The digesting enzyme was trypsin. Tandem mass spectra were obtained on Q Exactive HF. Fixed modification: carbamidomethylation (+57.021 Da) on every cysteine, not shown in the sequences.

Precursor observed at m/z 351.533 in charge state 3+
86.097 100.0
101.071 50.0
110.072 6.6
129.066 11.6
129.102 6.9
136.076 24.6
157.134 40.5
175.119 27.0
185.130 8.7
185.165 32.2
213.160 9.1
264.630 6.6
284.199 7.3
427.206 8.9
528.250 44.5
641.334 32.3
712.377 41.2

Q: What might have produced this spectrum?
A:
1) GAVIAITHDR: 0.99

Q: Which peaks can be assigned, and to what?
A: imm(L/I) 86.097 | a2 101.071 | y4 528.250 | y6 712.377 | int. IA-CO 157.134 | y5 641.334 | int. VI-CO 185.165 | y1 175.119 | b2 129.066 | int. VI 213.160 | y3 427.206 | int. IA 185.130 | int. AVI 284.199 | y4++ 264.630 | imm(H) 110.072

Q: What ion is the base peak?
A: Assignment for m/z 86.097: imm(L/I), i.e. the immonium ion of leucine or isoleucine.

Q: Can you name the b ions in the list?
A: b2.

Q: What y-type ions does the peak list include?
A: y1, y3, y4, y5 and y6.

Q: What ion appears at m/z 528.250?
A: Peak at m/z 528.250, assigned y4: the last 4 residues (THDR), charge 1+.